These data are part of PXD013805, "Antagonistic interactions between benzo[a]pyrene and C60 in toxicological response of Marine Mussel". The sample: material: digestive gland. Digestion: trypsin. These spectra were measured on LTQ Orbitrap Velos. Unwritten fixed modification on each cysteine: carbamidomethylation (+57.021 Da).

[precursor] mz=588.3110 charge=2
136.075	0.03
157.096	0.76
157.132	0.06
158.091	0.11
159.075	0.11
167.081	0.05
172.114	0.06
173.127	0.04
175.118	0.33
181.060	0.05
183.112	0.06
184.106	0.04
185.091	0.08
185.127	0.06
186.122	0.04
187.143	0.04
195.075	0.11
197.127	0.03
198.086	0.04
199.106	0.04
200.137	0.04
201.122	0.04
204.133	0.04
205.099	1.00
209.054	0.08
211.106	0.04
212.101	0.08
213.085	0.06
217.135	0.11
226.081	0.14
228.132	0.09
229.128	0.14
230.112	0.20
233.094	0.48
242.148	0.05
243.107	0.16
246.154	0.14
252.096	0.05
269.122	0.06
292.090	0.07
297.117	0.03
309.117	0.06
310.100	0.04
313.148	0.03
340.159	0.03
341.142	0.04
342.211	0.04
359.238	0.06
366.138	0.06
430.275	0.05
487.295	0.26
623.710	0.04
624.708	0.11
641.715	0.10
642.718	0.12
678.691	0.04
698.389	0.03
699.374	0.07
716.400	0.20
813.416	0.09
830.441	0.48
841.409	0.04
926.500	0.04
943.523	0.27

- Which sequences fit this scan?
  * TMINQTGAIAR [confident]

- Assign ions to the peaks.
  157.132 is int. AI-CO, 158.091 is y1-NH3+, 159.075 is int. TG, 175.118 is y1+, 185.127 is int. AI, 200.137 is int. IN-CO, 205.099 is a2+, 212.101 is int. QT-H2O, 228.132 is int. IN, 229.128 is y2-NH3+, 230.112 is int. QT, 233.094 is b2+, 242.148 is int. GAI, 243.107 is int. NQ, 246.154 is y2+, 342.211 is y3-NH3+, 359.238 is y3+, 430.275 is y4+, 487.295 is y5+, 698.389 is y7-H2O+, 699.374 is y7-NH3+, 716.400 is y7+, 813.416 is y8-NH3+, 830.441 is y8+, 926.500 is y9-NH3+, 943.523 is y9+

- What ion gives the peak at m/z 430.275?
  m/z 430.275 = y4+; the last 4 residues (AIAR), charge 1+.

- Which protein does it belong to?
  Prostaglandin-H2 D-isomerase / glutathione transferase (MGAL_10B018263, A0A8B6DR61), residues 61 to 71 (other genes whose proteins hold it: 7).

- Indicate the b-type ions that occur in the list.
  b2.

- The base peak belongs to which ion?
  The identity of the m/z 205.099 peak is a2+: the first 2 residues (TM), charge 1+, minus CO.